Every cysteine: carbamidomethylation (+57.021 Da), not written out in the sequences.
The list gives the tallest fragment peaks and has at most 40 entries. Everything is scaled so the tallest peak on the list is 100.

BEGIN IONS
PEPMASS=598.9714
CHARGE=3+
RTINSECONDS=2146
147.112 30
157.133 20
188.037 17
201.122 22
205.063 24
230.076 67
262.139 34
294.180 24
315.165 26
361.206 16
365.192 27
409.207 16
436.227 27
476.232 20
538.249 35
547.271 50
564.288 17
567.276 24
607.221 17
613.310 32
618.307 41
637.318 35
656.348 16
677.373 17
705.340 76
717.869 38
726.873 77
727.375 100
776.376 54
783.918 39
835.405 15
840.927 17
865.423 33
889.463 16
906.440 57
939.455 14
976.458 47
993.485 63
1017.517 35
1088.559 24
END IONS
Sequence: GGDLGGLHAGALASAADVDK
Confidence: 0.99
Other possibilities: none close
PTMs: none; Calculated mass: 1793.8908 Da; Precursor mass error: +0.9 ppm; Explained intensity: 63%; Bonds covered: 16 of 19; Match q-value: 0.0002; Order taken from the database: G5-L7
Peak assignments: {"147.112": "y(1)", "262.139": "y(2)", "361.206": "y(3)", "476.232": "y(4)", "547.271": "y(5)", "618.307": "y(6)", "705.340": "y(7)", "776.376": "y(8)", "889.463": "y(9)", "1017.517": "y(11)", "1088.559": "y(12)", "613.310": "y(13)^2", "726.873": "y(16)^2", "840.927": "y(18)^2", "230.076": "b(3)", "835.405": "b(10)", "906.440": "b(11)", "436.227": "y(9)-H2O^2", "717.869": "y(16)-H2O^2", "365.192": "internal-GGLH", "727.375": "y(16)^2 M+1"}
Looks chimeric with: GM(ox)QDLVEDFK/2 at m/z 599.28, with b(2) 205.063, y(2) 294.180, y(3) 409.207, y(4) 538.249, y(5) 637.318, y(7) 865.423, y(8) 993.485

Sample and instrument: This sample is of Mycolicibacterium smegmatis origin. Conditions of this sample: material: cells; genotype: CarD-FLAG; treatment: anhydrotetracycline induction; dose: 1 ng/mL anhydrotetracycline; time: exponential phase (6 h); medium: Middlebrook 7H9 with 0.2% glycerol and 0.05% Tween 80; extract: anti-FLAG immunoprecipitation eluate. Digestion of the proteins employed trypsin. The measurements used Orbitrap Fusion Lumos as the mass spectrometer and HCD for fragmentation.